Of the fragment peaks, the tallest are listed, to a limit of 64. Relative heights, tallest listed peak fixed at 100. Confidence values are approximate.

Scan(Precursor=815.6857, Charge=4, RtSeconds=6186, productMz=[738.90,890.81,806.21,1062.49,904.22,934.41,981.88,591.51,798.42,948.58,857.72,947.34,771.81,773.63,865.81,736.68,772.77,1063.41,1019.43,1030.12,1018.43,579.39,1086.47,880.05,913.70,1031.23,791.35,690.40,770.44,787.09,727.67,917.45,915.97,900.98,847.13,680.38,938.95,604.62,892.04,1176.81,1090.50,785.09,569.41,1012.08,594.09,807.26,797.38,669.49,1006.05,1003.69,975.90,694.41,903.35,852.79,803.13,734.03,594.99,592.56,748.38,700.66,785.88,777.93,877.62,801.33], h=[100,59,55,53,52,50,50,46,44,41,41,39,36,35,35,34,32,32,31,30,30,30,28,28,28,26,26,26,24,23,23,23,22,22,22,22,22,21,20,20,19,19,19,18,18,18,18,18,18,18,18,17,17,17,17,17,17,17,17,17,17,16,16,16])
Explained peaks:
mz,ion
591.51,y5
690.40,y6
947.34,y8
1018.43,y9
798.42,y14++
847.13,y15++
1090.50,y20++
1176.81,y22++
865.81,y24+++
771.81,b22+++
857.72,b24+++
801.33,y7-NH3
1062.49,y19++ or b10-H2O
592.56,y5 M+1
Matches:
  GLFSFLKDTAGVEDSPKLQAHAEQVFGLVR [0.99]
Chemical formula: C148H231N39O44; Theoretical neutral mass: 3258.7037 Da; Share of listed intensity explained: 25%; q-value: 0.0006; Neutral mass: 3258.714 Da; Stretches of unproven order: G1-L6, K7-D8, T9-A10, G11-S15, K17-H21, E23-Q24, F26-R30

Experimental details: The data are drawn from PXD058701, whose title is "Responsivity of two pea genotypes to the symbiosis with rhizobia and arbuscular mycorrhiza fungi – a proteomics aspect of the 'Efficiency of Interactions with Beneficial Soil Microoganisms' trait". Taxon: Lathyrus oleraceus. The sample: strain: k-3358 (low responsive); material: root; treatment: Rhizobium leguminosarum bv. viciae RCAM 1026 + arbuscular mycorrhizal fungi; time: 4 weeks growth; medium: non-sterile soil. The protein sample was treated with trypsin for digestion. How were the spectra acquired? On LTQ Orbitrap, using CID. Low-resolution MS/MS; allow 0.5 m/z on fragment masses.